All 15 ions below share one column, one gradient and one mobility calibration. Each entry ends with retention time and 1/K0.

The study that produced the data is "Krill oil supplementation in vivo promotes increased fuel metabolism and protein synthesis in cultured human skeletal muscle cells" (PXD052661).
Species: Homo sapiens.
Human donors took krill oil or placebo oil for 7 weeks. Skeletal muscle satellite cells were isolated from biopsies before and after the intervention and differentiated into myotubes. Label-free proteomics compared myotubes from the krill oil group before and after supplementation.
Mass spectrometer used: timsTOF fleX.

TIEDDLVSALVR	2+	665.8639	45.4	0.883
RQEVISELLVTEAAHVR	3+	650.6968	31.7	0.885
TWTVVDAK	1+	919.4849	18.6	1.273
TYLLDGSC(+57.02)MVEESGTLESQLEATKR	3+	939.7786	40.6	1.034
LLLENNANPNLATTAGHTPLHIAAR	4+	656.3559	29.7	0.862
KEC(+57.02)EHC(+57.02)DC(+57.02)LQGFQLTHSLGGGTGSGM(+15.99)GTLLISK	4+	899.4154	31.0	1.011
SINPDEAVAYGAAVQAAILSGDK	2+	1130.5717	51.3	1.127
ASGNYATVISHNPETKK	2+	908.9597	11.1	1.094
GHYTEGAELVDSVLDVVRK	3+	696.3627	41.1	0.898
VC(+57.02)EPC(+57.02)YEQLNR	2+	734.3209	16.9	0.896
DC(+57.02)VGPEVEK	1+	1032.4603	10.9	1.273
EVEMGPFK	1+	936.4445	21.5	1.270
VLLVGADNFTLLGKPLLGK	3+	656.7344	50.1	0.903
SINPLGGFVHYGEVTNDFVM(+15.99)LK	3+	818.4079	47.3	0.888
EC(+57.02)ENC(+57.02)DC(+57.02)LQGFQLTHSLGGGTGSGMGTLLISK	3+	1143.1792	43.1	1.045